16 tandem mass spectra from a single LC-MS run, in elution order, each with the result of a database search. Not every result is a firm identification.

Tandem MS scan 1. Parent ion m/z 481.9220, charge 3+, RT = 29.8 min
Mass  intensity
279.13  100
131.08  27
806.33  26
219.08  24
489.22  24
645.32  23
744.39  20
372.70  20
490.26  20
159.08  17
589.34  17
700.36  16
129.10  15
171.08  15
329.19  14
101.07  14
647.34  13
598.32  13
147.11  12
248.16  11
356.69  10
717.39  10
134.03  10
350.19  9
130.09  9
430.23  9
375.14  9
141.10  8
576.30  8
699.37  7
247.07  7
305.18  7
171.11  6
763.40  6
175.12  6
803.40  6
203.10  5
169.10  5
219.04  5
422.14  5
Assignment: KTEAPATPAAQETK picked at isotope +1
Est. probability: 0.99
Other contenders: none close
Chemical formula: C61H103N17O23
Calculated mass: 1441.7413 Da
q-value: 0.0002
From protein: Brain acid soluble protein 1 homolog (BASP1, P23614)
Precursor neutral mass: 1442.744 Da (M+1 peak)
Stretches of unproven order: K1-A4, P5-A6, A10-E12
Labelled peaks:
101.07 → imm. Q
129.10 → y1-H2O
130.09 → y1-NH3
147.11 → y1
248.16 → y2
350.19 → b7^2+
372.70 → y7^2+
430.23 → b4
576.30 → y5
598.32 → b6
647.34 → y6
699.37 → b7
744.39 → y7

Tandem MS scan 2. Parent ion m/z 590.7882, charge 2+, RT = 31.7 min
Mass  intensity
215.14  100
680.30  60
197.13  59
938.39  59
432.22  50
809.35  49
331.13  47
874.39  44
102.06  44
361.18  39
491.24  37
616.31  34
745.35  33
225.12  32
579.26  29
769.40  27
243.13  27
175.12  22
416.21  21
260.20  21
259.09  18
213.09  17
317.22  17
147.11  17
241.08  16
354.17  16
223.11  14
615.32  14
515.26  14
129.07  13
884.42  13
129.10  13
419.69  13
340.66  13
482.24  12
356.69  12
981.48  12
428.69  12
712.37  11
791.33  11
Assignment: ELKETM[Oxidation]AGER picked at isotope +1
Est. probability: 0.99
Other contenders: none close
Chemical formula: C47H82N14O19S
Calculated mass: 1178.5601 Da
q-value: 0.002
From protein: Lamin-B2 (LMNB2, P14732)
Precursor neutral mass: 1179.562 Da (M+1 peak)
Stretches of unproven order: E1-L2, G8-E9
Labelled peaks:
102.06 → a1
129.07 → int. AG
175.12 → y1
215.14 → a2
225.12 → b2-H2O
243.13 → b2
340.66 → y6^2+
361.18 → y3
432.22 → y4
515.26 → y5-CH4SO
579.26 → y5
616.31 → y6-CH4SO
680.30 → y6
745.35 → y7-CH4SO
791.33 → y7-H2O
809.35 → y7

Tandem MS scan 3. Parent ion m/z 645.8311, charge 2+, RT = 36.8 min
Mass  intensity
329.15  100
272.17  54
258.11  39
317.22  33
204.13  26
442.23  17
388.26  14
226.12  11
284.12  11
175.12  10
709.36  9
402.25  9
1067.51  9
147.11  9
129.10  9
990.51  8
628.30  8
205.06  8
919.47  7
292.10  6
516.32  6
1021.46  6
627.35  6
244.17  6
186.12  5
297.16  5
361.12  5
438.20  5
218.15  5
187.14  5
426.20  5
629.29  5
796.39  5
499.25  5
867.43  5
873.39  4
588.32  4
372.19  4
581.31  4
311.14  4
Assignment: DK[Carbamidomethyl]AAETADTIAK
Est. probability: 0.40
Other contenders: none close
Precursor neutral mass: 1289.648 Da
Labelled peaks:
129.10 → y1-H2O
147.11 → y1
218.15 → y2
284.12 → b2-NH3
372.19 → b3
426.20 → b4-NH3
588.32 → y11^2+
919.47 → y9
990.51 → y10

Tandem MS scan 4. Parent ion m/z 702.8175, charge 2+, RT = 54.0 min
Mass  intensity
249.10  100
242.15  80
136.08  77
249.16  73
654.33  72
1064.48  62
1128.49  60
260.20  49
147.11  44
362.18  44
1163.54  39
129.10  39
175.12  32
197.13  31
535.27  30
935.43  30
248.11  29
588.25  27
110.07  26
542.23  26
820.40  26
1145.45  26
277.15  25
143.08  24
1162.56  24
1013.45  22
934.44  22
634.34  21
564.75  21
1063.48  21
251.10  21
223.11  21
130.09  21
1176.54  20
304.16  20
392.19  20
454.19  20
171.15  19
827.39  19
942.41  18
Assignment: YLDAN[Deamidated]GHEEDIK
Est. probability: 0.99
Other contenders: none close
Chemical formula: C60H89N15O24
Calculated mass: 1403.6205 Da
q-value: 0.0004
From protein: Protein kinase C and casein kinase substrate in neurons 3 (PACSIN3, A0A3Q2TZM7)
Precursor neutral mass: 1403.620 Da
Stretches of unproven order: Y1-L2, G6-D10
Labelled peaks:
110.07 → imm. H
129.10 → y1-H2O
130.09 → y1-NH3
136.08 → imm. Y
147.11 → y1
249.16 → a2
260.20 → y2
277.15 → b2
392.19 → b3
564.75 → y10^2+
827.39 → y7
942.41 → y8
1013.45 → y9
1128.49 → y10
1145.45 → b10

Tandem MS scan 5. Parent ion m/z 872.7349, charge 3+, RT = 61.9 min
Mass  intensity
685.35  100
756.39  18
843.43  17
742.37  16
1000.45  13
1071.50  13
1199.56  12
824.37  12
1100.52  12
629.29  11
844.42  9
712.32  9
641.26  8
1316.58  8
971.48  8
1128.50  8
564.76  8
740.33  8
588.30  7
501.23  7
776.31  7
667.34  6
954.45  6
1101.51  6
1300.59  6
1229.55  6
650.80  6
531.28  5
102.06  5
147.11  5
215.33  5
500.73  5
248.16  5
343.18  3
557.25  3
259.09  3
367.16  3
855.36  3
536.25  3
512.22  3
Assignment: [Carbamidomethyl]-KDEAQLEEAGATSEEQSAPGPDATK
Est. probability: 0.35
Other contenders: K[Carbamidomethyl]DEAQLEEAGATSEEQSAPGPDATK [0.35]
Too few site-determining ions to place the modification firmly.
Precursor neutral mass: 2615.183 Da
Labelled peaks for the leading candidate:
102.06 → imm. E
147.11 → y1
248.16 → y2
259.09 → int. EE
343.18 → y7^2+
367.16 → int. PGPD
500.73 → b8^2+
501.23 → b4
531.28 → y5
536.25 → b9^2+
564.76 → b10^2+
588.30 → y6
629.29 → b5
650.80 → b12^2+
667.34 → y7-H2O
685.35 → y7
742.37 → b6
756.39 → y8
843.43 → y9
954.45 → y10-NH3
971.48 → y10
1000.45 → b8
1071.50 → b9
1100.52 → y11
1128.50 → b10
1199.56 → b11
1229.55 → y12
1300.59 → b12
1316.58 → y13

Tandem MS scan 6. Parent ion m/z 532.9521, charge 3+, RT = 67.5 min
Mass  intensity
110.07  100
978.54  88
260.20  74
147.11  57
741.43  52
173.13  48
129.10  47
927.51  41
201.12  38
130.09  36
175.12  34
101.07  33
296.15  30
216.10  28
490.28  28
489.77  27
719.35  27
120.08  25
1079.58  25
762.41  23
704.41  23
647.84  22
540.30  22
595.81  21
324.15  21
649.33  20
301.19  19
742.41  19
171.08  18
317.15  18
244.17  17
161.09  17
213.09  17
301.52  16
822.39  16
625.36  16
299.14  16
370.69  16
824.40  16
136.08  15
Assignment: LSTSQTPQQHIDLK picked at isotope +1
Est. probability: 0.99
Other contenders: none close
Chemical formula: C68H114N20O24
Calculated mass: 1594.8315 Da
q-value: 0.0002
From protein: carnitine O-palmitoyltransferase (CPT1A, Q6B842)
Precursor neutral mass: 1595.834 Da (M+1 peak)
Stretches of unproven order: L1-S2, S4-Q5, P7-Q9, H10-D12
Labelled peaks:
101.07 → imm. Q
110.07 → imm. H
129.10 → y1-H2O
130.09 → y1-NH3
147.11 → y1
173.13 → a2
201.12 → b2
216.10 → int. SQ
260.20 → y2
299.14 → int. TSQ-H2O
317.15 → int. TSQ
489.77 → y8^2+
540.30 → y9^2+
595.81 → y10-NH3^2+
625.36 → y5
647.84 → y11^2+
719.35 → int. PQQHID
978.54 → y8
1079.58 → y9

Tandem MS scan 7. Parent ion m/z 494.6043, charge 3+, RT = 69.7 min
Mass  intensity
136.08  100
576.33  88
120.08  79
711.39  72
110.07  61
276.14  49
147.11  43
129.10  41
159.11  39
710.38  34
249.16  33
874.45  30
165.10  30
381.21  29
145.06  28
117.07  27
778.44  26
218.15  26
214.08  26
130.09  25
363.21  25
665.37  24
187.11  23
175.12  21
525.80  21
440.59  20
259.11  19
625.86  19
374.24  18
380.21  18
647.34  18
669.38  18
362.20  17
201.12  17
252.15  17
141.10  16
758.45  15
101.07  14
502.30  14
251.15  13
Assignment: GSSVTSK[Carbamidomethyl]LYQGVAK
Est. probability: 0.75
Other contenders: none close
Precursor neutral mass: 1480.791 Da
Labelled peaks:
101.07 → imm. Q
117.07 → a2
129.10 → y1-H2O
130.09 → y1-NH3
136.08 → imm. Y
145.06 → b2
147.11 → y1
159.11 → y3^2+
187.11 → int. SV
201.12 → y2-NH3
214.08 → b3-H2O
218.15 → y2
374.24 → y4
381.21 → y7-NH3^2+
502.30 → y5
525.80 → y9^2+
576.33 → y10^2+
625.86 → y11^2+
665.37 → y6
669.38 → y12^2+
778.44 → y7

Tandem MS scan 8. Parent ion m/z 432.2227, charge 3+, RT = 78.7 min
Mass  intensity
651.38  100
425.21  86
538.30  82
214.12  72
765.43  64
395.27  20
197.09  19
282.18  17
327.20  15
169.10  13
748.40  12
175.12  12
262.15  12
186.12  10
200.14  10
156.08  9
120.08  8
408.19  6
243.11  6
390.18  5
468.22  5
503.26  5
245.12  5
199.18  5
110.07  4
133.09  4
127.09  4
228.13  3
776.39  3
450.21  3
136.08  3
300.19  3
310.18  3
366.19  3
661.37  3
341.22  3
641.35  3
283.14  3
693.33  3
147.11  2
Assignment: ASHTAPQVLFSH
Est. probability: 0.90
Other contenders: none close
Chemical formula: C58H87N17O17
Calculated mass: 1293.6466 Da
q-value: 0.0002
Precursor neutral mass: 1293.646 Da
Stretches of unproven order: A1-A5
Labelled peaks:
110.07 → imm. H
120.08 → imm. F
156.08 → y1
243.11 → y2
283.14 → b6^2+
390.18 → y3
450.21 → b5-H2O
468.22 → b5
503.26 → y4
693.33 → b7

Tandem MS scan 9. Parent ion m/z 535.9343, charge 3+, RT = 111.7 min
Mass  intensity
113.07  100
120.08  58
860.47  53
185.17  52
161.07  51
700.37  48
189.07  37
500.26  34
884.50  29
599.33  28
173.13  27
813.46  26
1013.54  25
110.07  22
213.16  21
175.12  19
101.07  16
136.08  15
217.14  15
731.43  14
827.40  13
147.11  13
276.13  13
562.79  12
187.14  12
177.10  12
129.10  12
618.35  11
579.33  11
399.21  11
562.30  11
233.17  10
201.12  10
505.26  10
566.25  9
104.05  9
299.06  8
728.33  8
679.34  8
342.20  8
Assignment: GMAGFQEALTVTSHR picked at isotope +1
Est. probability: 0.99
Other contenders: none close
Chemical formula: C68H109N21O22S
Calculated mass: 1603.7777 Da
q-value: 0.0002
From protein: non-specific serine/threonine protein kinase (TNIK, A0A8V0YFR6)
Precursor neutral mass: 1604.781 Da (M+1 peak)
Stretches of unproven order: G1-M2, A3-Q6, S13-H14
Labelled peaks:
101.07 → imm. Q
104.05 → imm. M
110.07 → imm. H
120.08 → imm. F
161.07 → a2
173.13 → int. TV-CO
175.12 → y1
189.07 → b2
201.12 → int. TV
276.13 → int. FQ
399.21 → y3
500.26 → y4
562.30 → y10-H2O^2+
562.79 → y10-NH3^2+
599.33 → y5
700.37 → y6
813.46 → y7
884.50 → y8
1013.54 → y9

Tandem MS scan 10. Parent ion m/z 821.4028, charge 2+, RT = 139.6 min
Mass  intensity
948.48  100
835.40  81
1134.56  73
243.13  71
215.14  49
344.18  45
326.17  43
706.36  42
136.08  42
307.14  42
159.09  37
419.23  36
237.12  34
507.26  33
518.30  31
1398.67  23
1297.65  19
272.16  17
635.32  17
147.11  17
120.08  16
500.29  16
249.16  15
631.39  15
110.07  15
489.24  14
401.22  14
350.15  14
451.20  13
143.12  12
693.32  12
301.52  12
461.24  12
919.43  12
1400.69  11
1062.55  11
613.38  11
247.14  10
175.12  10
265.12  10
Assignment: LETYWLEAQSLC[Carbamidomethyl]K picked at isotope +1
Est. probability: 0.99
Other contenders: none close
Chemical formula: C74H113N17O23S
Calculated mass: 1639.7916 Da
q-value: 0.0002
From protein: Neurabin-1 (PPP1R19L, A0A8V0ZMJ8)
Precursor neutral mass: 1640.791 Da (M+1 peak)
Stretches of unproven order: L1-E2, Y4-W5, S10-L11
Labelled peaks:
136.08 → imm. Y
147.11 → y1
159.09 → imm. W
215.14 → a2
237.12 → int. TY-CO
243.13 → b2
265.12 → int. TY
307.14 → y2
326.17 → b3-H2O
344.18 → b3
350.15 → int. YW
451.20 → int. TYW
489.24 → b4-H2O
507.26 → y4
635.32 → y5
693.32 → b5
706.36 → y6
835.40 → y7
948.48 → y8
1398.67 → y11

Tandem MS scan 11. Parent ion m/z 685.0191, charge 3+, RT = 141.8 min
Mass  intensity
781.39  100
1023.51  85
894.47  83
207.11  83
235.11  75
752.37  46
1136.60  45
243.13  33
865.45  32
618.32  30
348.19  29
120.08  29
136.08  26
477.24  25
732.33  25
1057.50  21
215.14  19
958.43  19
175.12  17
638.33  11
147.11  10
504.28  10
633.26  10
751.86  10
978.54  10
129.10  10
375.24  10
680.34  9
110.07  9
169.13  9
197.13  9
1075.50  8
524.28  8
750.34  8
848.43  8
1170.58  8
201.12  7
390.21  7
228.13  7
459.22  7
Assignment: EPTEH[Carbamidomethyl]VPEVILNNFTTR
Est. probability: 0.25
Other contenders: EPTE[Carbamidomethyl]HVPEVILNNFTTR [0.05]; E[Carbamidomethyl]PTEHVPEVILNNFTTR [0.05]
Too few site-determining ions to place the modification firmly.
Precursor neutral mass: 2052.035 Da
Labelled peaks for the leading candidate:
110.07 → imm. H
120.08 → imm. F
175.12 → y1
524.28 → y4
633.26 → b5-H2O
638.33 → y5
732.33 → b6-H2O
750.34 → b6
752.37 → y6
848.43 → y7-NH3
865.45 → y7
958.43 → b8-H2O
978.54 → y8
1057.50 → b9-H2O
1075.50 → b9
1170.58 → b10-H2O

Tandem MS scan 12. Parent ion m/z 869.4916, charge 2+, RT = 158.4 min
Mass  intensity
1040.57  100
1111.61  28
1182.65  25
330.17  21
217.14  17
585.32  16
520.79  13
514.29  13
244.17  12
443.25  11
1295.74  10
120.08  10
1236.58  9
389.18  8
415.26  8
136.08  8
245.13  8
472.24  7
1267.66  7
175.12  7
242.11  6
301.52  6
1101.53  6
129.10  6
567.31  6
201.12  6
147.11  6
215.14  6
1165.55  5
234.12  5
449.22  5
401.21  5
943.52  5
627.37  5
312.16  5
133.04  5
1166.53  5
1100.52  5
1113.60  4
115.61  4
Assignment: ITDILAAPPSVGVDITR
Est. probability: 0.99
Other contenders: none close
Chemical formula: C77H132N20O25
Calculated mass: 1736.9672 Da
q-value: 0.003
From protein: Katanin p80 WD40 repeat-containing subunit B1 (KATNB1, Q5ZIU8)
Precursor neutral mass: 1736.969 Da
Stretches of unproven order: I1-T2, P9-T16
Labelled peaks:
175.12 → y1
215.14 → b2
312.16 → b3-H2O
330.17 → b3
415.26 → a4
443.25 → b4
520.79 → y10^2+
627.37 → b6
943.52 → y9
1040.57 → y10
1111.61 → y11
1182.65 → y12
1295.74 → y13

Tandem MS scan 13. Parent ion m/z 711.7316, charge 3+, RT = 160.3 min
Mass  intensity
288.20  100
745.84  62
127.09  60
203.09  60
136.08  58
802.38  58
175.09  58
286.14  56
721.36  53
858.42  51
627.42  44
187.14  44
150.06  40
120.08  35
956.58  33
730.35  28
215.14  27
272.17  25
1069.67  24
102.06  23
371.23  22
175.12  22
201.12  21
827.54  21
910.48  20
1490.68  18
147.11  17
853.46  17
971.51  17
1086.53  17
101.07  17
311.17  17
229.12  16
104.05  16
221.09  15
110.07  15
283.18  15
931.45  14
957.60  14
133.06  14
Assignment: LDGLVGTSTGYIESLPK[Carbamidomethyl]VVK
Est. probability: 0.35
Other contenders: none close
Precursor neutral mass: 2132.173 Da
Labelled peaks:
102.06 → imm. E
136.08 → imm. Y
147.11 → y1
201.12 → a2
229.12 → b2
286.14 → b3
371.23 → int. LVGT
627.42 → y5
827.54 → y7
956.58 → y8
1069.67 → y9

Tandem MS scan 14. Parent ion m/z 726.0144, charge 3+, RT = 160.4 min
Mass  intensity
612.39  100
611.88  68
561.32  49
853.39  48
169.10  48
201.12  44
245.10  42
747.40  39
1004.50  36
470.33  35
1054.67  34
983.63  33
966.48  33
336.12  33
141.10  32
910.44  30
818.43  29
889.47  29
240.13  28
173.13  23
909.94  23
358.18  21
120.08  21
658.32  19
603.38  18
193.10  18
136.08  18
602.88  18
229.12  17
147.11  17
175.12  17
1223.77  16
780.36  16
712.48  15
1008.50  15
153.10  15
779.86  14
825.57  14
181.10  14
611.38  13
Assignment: PM[Oxidation]LIFAGDTFDLSEEYRR
Est. probability: 0.90
Other contenders: none close
Chemical formula: C97H146N24O31S
Calculated mass: 2175.0307 Da
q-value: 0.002
From protein: Ribosome production factor 2 homolog (RPF2, A0A1D5PVA3)
Precursor neutral mass: 2175.021 Da
Stretches of unproven order: P1-M2, A6-D8, T9-R17
Labelled peaks:
120.08 → imm. F
136.08 → imm. Y
175.12 → y1
181.10 → b2-CH4SO
245.10 → b2
358.18 → b3
658.32 → y10^2+
779.86 → y13^2+
780.36 → y13^2+ M+1
853.39 → y14^2+
909.94 → y15^2+
910.44 → y15^2+ M+1
966.48 → y16^2+

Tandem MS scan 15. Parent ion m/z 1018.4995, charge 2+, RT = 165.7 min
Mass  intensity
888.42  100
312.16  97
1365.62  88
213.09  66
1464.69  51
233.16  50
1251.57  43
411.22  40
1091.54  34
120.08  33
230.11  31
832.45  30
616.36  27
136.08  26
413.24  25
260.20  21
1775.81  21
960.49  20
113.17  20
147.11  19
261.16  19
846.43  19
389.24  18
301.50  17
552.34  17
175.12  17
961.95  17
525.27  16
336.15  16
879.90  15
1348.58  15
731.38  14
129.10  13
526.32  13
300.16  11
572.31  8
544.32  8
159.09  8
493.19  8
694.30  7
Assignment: LFPDVVNC[Carbamidomethyl]MQTDNLELK
Est. probability: 0.99
Other contenders: none close
Chemical formula: C88H142N22O29S2
Calculated mass: 2034.9754 Da
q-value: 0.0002
Precursor neutral mass: 2034.984 Da
Stretches of unproven order: P3-V5, N13-L14
Labelled peaks:
120.08 → imm. F
129.10 → y1-H2O
147.11 → y1
213.09 → int. PD
230.11 → int. QT
233.16 → a2
260.20 → y2
261.16 → b2
312.16 → int. PDV
389.24 → y3
411.22 → int. PDVV
525.27 → int. PDVVN
544.32 → a5
572.31 → b5
616.36 → y5
731.38 → y6
832.45 → y7
879.90 → y15-NH3^2+
888.42 → y15^2+
960.49 → y8
961.95 → y16^2+
1091.54 → y9
1251.57 → y10
1348.58 → y11-NH3
1365.62 → y11
1464.69 → y12
1775.81 → y15

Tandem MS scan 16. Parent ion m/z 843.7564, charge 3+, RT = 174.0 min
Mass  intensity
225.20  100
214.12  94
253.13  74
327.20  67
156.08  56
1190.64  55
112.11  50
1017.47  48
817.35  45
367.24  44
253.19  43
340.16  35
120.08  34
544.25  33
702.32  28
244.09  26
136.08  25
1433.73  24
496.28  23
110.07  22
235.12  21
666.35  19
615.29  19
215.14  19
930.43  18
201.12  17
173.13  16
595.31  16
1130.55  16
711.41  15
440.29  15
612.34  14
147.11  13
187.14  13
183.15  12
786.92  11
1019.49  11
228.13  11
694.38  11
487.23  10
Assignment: VNILGDVVDQGSTTLSIDSAGFSPH
Est. probability: 0.99
Other contenders: none close
Chemical formula: C109H173N29O40
Calculated mass: 2528.2395 Da
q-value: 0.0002
Precursor neutral mass: 2528.247 Da
Stretches of unproven order: V1-N2, G5-D6, V8-T14
Labelled peaks:
110.07 → imm. H
120.08 → imm. F
156.08 → y1
173.13 → int. LS-CO
187.14 → int. TL-CO
201.12 → int. LS
214.12 → b2
215.14 → int. TL
228.13 → int. NI
235.12 → y2-H2O
244.09 → int. DQ
253.13 → y2
327.20 → b3
340.16 → y3
440.29 → b4
487.23 → y4
544.25 → y5
595.31 → b6-NH3
612.34 → b6
615.29 → y6
694.38 → b7-NH3
702.32 → y7
711.41 → b7
817.35 → y8
930.43 → y9
1017.47 → y10
1130.55 → y11

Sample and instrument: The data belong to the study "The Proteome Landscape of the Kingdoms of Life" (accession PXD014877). Proteolytic enzyme: trypsin. Spectra were recorded on Q Exactive using HCD fragmentation.